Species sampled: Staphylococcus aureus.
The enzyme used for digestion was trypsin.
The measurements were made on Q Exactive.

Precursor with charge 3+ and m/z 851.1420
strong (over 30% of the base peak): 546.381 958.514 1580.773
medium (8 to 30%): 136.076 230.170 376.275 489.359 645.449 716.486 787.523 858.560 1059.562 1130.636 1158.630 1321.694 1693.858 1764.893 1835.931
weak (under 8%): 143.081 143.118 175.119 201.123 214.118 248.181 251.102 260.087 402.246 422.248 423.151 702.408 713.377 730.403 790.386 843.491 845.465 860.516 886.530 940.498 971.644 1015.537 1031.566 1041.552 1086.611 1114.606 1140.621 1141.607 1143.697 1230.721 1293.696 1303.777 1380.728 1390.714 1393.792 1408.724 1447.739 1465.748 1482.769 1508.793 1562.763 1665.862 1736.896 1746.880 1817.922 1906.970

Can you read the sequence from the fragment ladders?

Precursor record: m/z 851.1420 | charge 3+ | neutral mass 2550.404 Da.

y series (read from the C-terminus; start 19.018, water plus a proton):
y1 376.275: +357.257 = K(+229.16)
y2 489.359: +113.084 = L/I
y3 546.381: +57.022 = G
y4 645.449: +99.068 = V
y5 716.486: +71.037 = A
y6 787.523: +71.037 = A
y7 858.560: +71.037 = A
y8 971.644: +113.084 = L/I
y10 1143.697: +172.053 = a mass that would fit D + G
y11 1230.721: +87.024 = S
y12 1393.792: +163.071 = Y
Between the last y ion and the whole peptide (MH+): 1157.62 = a gap (residues unknown)

We read the b series from the N-terminus, starting from a proton (1.007):
b 730.403: +729.396 = a gap (residues unknown)
b 843.491: +113.088 = L/I
b 958.514: +115.023 = D
b 1059.562: +101.048 = T
b 1158.630: +99.068 = V
b 1321.694: +163.064 = Y
b 1408.724: +87.030 = S
b 1465.748: +57.024 = G
b 1580.773: +115.025 = D
b 1693.858: +113.085 = L/I
b 1764.893: +71.035 = A
b 1835.931: +71.038 = A
b 1906.970: +71.039 = A

What the steps support is (729.396 Da)LDTVYSGDLAAAVGLK(+229.16); they leave the rest open. Each L may be isoleucine.

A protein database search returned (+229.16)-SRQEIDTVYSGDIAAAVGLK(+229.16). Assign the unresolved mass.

729.396 Da is (+229.16)-SRQE, whose residues add up to 729.397.
The whole peptide comes to 2550.406 Da, against 2550.404 measured.

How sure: very strong
Labelled peaks:
* 136.076 = imm. Y
* 143.081 = int AA
* 201.123 = int TV
* 214.118 = int AAA
* 230.170 = whole tag
* 251.102 = int YS
* 260.087 = int SGD
* 376.275 = y1
* 422.248 = b5 2+
* 423.151 = int YSGD
* 489.359 = y2
* 546.381 = y3
* 645.449 = y4
* 702.408 = a4
* 713.377 = b4-NH3
* 716.486 = y5
* 730.403 = b4
* 787.523 = y6
* 843.491 = b5
* 845.465 = precursor-NH3 3+
* 858.560 = y7
* 940.498 = b6-H2O
* 958.514 = b6
* 971.644 = y8
* 1031.566 = a7
* 1041.552 = b7-H2O
* 1059.562 = b7
* 1130.636 = a8
* 1140.621 = b8-H2O
* 1141.607 = b8-NH3
* 1143.697 = y10
* 1158.630 = b8
* 1230.721 = y11
* 1293.696 = a9
* 1321.694 = b9
* 1380.728 = a10
* 1390.714 = b10-H2O
* 1393.792 = y12
* 1408.724 = b10
* 1447.739 = b11-H2O
* 1465.748 = b11
* 1562.763 = b12-H2O
* 1580.773 = b12
* 1665.862 = a13
* 1693.858 = b13
* 1736.896 = a14
* 1746.880 = b14-H2O
* 1764.893 = b14
* 1817.922 = b15-H2O
* 1835.931 = b15
* 1906.970 = b16